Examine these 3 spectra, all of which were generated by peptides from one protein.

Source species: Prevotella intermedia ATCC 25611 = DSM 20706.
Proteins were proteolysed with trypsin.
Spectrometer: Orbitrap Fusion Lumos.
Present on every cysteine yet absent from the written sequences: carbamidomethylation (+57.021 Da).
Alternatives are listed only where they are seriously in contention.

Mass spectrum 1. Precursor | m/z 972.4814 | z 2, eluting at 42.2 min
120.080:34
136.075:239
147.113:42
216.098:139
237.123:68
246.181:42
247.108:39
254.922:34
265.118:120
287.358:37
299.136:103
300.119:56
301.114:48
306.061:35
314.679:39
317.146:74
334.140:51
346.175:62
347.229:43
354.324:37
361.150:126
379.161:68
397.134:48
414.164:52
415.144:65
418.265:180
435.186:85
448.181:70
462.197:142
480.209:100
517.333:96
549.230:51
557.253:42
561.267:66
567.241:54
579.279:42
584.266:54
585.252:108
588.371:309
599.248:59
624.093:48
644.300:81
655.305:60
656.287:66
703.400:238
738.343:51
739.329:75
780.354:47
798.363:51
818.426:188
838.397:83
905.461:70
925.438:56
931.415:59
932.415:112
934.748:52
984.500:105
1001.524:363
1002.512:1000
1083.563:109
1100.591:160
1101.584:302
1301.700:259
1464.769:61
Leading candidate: YTNTYSIVPSDN(deam)AVATVK
Assignment confidence: 99%
Close rivals: none found
Annotation: imm Y at 136.08, y1 at 147.11, int TN at 216.10, a2 at 237.12, y2 at 246.18, b2-H2O at 247.11, b2 at 265.12, int TNT-H2O at 299.14, int PSD at 300.12, int TNT at 317.15, y3 at 347.23, b3-H2O at 361.15, b3 at 379.16, int PSDN(deam) at 415.14, y4 at 418.27, b4-H2O at 462.20, b4 at 480.21, y5 at 517.33, int PSDN(deam)AV at 585.25, y6 at 588.37, y7 at 703.40, y8 at 818.43, y9 at 905.46, b8-NH3 at 925.44, y10-H2O at 984.50, y10 at 1002.51, y11-H2O at 1083.56, y11 at 1101.58, y13 at 1301.70, y14 at 1464.77

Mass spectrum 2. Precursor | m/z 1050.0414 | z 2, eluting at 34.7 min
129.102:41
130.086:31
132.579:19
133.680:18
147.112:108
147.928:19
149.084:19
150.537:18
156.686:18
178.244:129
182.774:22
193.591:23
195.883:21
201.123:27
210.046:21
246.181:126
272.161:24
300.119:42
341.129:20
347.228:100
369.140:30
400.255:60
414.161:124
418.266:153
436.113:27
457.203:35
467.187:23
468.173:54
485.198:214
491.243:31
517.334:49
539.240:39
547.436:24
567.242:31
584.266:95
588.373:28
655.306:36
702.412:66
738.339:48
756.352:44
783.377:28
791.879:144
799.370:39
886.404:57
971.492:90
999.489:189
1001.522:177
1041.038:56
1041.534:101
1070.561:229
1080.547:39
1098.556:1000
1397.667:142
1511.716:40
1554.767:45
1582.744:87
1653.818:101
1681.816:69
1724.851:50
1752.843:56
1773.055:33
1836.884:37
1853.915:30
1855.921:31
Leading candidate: RYTNTYSIVPSDNAVATVK
Assignment confidence: 99%
Close rivals: none found
Annotation: y1-H2O at 129.10, y1-NH3 at 130.09, y1 at 147.11, int SI at 201.12, y2 at 246.18, int VAT at 272.16, int PSD at 300.12, y3 at 347.23, y4-H2O at 400.26, int PSDN at 414.16, y4 at 418.27, int PSDNA at 485.20, y5 at 517.33, int PSDNAV at 584.27, y6 at 588.37, y7 at 702.41, b13^2 at 756.35, b14^2 at 791.88, b6 at 799.37, b7 at 886.40, a8 at 971.49, b8 at 999.49, y10 at 1001.52, parent-H2O^2 at 1041.04, parent-NH3^2 at 1041.53, a9 at 1070.56, b9-H2O at 1080.55, b9 at 1098.56, b12 at 1397.67, b13 at 1511.72, b14 at 1582.74, a15 at 1653.82, b15 at 1681.82, a16 at 1724.85, b16 at 1752.84, b17-NH3 at 1836.88, b17 at 1853.92

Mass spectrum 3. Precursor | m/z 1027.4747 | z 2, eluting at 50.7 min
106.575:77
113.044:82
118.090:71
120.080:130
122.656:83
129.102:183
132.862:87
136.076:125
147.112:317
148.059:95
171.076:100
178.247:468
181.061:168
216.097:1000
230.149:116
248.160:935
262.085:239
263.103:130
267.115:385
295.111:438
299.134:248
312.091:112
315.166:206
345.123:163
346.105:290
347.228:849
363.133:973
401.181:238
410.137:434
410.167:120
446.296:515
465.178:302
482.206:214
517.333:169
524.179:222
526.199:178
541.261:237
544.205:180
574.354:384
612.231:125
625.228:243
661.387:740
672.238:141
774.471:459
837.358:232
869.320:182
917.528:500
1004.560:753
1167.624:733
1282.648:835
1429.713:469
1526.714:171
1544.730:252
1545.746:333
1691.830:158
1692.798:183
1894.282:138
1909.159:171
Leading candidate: TNM(ox)FDFDYSE(me)LSGAVVTK
Assignment confidence: 90%
Close rivals: none found
Annotation: imm F at 120.08, y1-H2O at 129.10, imm Y at 136.08, y1 at 147.11, b2 at 216.10, y2-H2O at 230.15, y2 at 248.16, int NM(ox) at 262.09, int FD at 263.10, int M(ox)F-CO at 267.12, int M(ox)F at 295.11, b3-CH4SO at 299.13, int SGAV at 315.17, b3-H2O at 345.12, b3-NH3 at 346.11, y3 at 347.23, b3 at 363.13, int M(ox)FD at 410.14, y4 at 446.30, y5 at 517.33, int NM(ox)FD at 524.18, y6 at 574.35, b5 at 625.23, y7 at 661.39, y8 at 774.47, b7-H2O at 869.32, y9 at 917.53, y10 at 1004.56, y11 at 1167.62, y12 at 1282.65, y13 at 1429.71

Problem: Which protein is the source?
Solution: SusC/RagA family protein (CUB97_06180, A0A2M8M9J5).

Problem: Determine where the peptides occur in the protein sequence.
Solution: TNMFDFDYSELSGAVVTK (600-617), RYTNTYSIVPSDNAVATVK (707-725), YTNTYSIVPSDNAVATVK (708-725).

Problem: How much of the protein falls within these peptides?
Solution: Coverage by residue: 37 of 1078 (3%).